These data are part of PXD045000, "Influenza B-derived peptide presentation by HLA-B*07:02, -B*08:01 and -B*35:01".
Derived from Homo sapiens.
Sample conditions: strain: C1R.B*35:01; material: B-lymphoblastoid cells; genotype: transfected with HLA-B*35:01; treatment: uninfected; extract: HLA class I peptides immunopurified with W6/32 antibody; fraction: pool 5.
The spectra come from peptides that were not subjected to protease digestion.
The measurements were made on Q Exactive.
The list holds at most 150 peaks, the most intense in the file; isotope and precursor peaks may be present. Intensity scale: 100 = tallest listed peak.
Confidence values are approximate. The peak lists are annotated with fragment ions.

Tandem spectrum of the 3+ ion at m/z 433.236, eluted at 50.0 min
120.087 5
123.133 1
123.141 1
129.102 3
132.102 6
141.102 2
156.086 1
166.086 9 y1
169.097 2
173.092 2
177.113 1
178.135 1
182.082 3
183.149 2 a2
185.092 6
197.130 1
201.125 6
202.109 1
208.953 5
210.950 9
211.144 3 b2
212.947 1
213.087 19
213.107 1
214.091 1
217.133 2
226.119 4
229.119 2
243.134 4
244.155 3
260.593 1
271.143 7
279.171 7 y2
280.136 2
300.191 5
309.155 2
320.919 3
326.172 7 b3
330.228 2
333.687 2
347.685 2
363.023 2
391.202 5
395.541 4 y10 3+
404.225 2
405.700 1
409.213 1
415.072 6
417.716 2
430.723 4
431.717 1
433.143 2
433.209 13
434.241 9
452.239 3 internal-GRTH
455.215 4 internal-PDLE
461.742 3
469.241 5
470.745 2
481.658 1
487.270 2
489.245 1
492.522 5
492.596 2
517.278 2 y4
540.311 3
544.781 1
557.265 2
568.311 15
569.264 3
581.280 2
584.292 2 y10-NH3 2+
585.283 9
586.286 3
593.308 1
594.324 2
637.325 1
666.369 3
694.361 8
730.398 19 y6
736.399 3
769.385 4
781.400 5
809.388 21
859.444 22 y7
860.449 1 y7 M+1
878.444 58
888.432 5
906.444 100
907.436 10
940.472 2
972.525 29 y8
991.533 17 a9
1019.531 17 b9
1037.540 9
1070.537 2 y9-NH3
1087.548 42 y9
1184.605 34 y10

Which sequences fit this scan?
LPDLEGRTHIF
ID confidence: 0.99